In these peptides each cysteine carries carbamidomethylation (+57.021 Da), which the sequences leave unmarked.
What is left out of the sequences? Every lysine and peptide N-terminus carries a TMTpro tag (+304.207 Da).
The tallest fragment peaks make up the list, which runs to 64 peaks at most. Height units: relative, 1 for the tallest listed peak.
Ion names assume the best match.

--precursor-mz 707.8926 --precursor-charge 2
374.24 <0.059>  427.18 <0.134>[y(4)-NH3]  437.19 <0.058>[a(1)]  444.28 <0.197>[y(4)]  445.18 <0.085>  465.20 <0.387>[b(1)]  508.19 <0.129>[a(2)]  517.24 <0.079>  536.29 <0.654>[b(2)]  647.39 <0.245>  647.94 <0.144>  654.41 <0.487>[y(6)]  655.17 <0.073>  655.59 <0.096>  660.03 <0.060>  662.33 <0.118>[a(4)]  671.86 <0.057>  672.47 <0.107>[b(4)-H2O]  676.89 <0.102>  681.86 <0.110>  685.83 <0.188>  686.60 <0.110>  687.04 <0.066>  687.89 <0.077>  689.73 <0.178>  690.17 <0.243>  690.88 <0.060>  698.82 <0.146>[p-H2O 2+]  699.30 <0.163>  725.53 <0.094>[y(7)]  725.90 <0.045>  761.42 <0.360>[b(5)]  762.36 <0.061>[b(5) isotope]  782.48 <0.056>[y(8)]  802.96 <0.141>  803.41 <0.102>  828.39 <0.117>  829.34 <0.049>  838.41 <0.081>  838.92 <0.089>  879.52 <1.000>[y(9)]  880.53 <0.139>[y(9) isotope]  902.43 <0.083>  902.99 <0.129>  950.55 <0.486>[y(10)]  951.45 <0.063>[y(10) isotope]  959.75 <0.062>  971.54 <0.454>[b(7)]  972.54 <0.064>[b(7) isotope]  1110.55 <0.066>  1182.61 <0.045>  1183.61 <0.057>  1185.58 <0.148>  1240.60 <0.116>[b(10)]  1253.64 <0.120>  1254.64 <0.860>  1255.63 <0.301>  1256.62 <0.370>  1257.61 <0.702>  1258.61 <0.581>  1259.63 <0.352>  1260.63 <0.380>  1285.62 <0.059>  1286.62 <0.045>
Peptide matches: {"CAPGAPLPTAR": "99%"}
Modifications: only the fixed ones
Formula: C55[13C]7H104N16[15N]2O17S
Calculated mass: 1413.7723 Da
Bond coverage: 7 of 10
From protein: MutT1 (KY5_3808, A0A291QBE3)
Position in protein: 67-77

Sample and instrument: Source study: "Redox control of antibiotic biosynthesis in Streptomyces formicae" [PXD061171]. The sample is from Streptomyces formicae. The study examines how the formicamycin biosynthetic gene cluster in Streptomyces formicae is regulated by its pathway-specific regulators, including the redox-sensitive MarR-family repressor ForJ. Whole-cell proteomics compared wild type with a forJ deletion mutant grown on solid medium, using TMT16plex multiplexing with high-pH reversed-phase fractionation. Recorded for this sample: material: whole-cell biomass; medium: SFM agar; time: 5 days growth. Enzyme used for proteolysis: trypsin. Run on Orbitrap Eclipse, fragmented with CID. Fragment m/z values are accurate only to about 0.5.